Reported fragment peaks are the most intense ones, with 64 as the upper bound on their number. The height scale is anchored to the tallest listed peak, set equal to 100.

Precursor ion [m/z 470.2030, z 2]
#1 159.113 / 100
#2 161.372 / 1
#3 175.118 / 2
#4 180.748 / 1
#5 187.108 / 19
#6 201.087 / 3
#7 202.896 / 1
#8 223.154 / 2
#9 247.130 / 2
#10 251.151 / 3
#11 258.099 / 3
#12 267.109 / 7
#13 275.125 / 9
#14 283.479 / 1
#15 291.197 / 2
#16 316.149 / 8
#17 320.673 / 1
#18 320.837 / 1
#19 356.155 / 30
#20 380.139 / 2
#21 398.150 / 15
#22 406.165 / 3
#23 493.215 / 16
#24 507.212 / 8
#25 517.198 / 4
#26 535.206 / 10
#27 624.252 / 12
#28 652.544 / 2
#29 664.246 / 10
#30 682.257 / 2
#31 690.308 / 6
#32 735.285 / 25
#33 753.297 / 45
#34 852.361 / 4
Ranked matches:
  SVEMHHEA	confident, 99%
Molecular formula: C38H58N12O14S; Theoretical neutral mass: 938.3916 Da; Precursor error: -0.2 ppm; Intensity explained: 86%; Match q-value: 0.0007; Observed mass: 938.391 Da; Termini: one end was not made by the enzyme; Order not shown by the fragments: H6-A8
Identified fragments: a(2) 159.113, b(2) 187.108, y(2)-H2O 201.087, int(HH-CO) 247.130, int(HE) 267.109, int(HH) 275.125, b(3) 316.149, y(3) 356.155, int(EMH-H2O) 380.139, int(EMH) 398.150, int(MHH) 406.165, y(4) 493.215, int(EMHH) 535.206, y(5) 624.252, y(6)-H2O 735.285, y(6) 753.297, y(7) 852.361

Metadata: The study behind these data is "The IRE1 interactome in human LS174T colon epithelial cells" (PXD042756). Taxonomy: Homo sapiens. Sample conditions: strain: LS174T; material: colon epithelial cell line. The peptides result from digestion with trypsin. Measured on Q Exactive. The software merged each recognised isotope cluster into one peak at charge 1.